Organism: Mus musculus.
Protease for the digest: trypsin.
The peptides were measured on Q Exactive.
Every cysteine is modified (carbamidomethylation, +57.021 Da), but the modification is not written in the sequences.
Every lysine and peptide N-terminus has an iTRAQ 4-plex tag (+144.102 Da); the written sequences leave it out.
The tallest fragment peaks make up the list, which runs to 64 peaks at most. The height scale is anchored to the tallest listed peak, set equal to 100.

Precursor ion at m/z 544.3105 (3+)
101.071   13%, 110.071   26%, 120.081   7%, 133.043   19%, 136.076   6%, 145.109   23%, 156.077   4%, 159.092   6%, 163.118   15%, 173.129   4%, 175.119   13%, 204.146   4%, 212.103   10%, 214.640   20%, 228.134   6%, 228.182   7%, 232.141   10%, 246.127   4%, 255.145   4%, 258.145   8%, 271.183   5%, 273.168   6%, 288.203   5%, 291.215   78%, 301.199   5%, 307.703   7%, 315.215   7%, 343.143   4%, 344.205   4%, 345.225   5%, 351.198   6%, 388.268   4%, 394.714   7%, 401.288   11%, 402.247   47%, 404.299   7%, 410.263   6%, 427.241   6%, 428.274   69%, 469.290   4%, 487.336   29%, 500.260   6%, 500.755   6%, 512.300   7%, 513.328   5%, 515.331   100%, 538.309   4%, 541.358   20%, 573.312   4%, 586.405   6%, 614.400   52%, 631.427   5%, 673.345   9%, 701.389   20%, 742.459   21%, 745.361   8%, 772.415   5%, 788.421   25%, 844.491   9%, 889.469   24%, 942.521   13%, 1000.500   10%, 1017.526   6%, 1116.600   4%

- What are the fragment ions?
  291.215 (y1); 428.274 (y2); 214.640 (y2 2+); 541.358 (y3); 271.183 (y3 2+); 701.389 (y4); 351.198 (y4 2+); 788.421 (y5); 394.714 (y5 2+); 889.469 (y6); 1017.526 (y7); 1116.600 (y8); 232.141 (b1); 345.225 (b2); 402.247 (b3); 515.331 (b4); 614.400 (b5); 742.459 (b6); 410.263 (y2-H2O); 1000.500 (y7-NH3); 500.260 (y7-H2O 2+); 500.755 (y7-NH3 2+); 204.146 (a1); 487.336 (a4); 586.405 (a5); 538.309 (p-H2O 3+); 228.134 (int VQ); 101.071 (Imm-Q); 110.071 (Imm-H); 133.043 (Imm-C(cam)); 145.109 (intact tag)

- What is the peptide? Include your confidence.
  1. SLGLVQTSCLHK: 99%

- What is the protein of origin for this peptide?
  SPEM family member 3 (Spem3, A0A1B0GT45), residues 933 to 944.

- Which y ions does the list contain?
  y1, y2, y3, y4, y5, y6, y7 and y8.